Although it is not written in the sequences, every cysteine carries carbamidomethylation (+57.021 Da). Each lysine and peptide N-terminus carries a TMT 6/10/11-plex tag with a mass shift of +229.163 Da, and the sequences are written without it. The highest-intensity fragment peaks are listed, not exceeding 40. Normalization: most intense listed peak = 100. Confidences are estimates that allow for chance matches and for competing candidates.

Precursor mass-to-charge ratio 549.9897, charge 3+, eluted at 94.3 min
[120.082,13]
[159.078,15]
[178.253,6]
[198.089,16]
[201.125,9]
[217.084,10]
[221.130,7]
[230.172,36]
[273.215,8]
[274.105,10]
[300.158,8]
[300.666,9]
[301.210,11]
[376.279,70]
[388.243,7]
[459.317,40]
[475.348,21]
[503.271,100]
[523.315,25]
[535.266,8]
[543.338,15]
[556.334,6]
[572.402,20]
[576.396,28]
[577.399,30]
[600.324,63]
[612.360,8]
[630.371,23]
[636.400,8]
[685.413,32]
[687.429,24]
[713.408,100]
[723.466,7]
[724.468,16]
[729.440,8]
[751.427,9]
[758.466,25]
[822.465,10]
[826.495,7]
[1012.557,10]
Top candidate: ASDPIIADLM(+15.99)K
ID confidence: almost certain, 99%
Protein: Methionine import ATP-binding protein MetN (metN, Q24QI5) | Neutral mass: 1646.947 Da
Fragment assignments: b3 = 503.271 | b5 = 713.408 | y1 = 376.279 | b4 = 600.324 | y2-CH4SO = 459.317 | tag ion = 230.172 | a5 = 685.413 | y2 = 523.315 | y5-CH4SO = 758.466 | y4-CH4SO = 687.429 | y3-CH4SO = 572.402 | b1 = 301.210 | y5 = 822.465 | b8 = 1012.557 | y4 = 751.427 | int IAD = 300.158 | y3 = 636.400 | a1 = 273.215 | b2 = 388.243 | b6 = 826.495

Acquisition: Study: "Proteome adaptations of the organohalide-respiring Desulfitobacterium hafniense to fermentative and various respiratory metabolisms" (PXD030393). This sample is of Desulfitobacterium hafniense DCB-2 origin. The sample: strain: DCB-2; material: cells; extract: OFF-Gel peptide fraction; fraction: 01. Digest: trypsin. MS/MS on Orbitrap Fusion Lumos, fragmentation by HCD.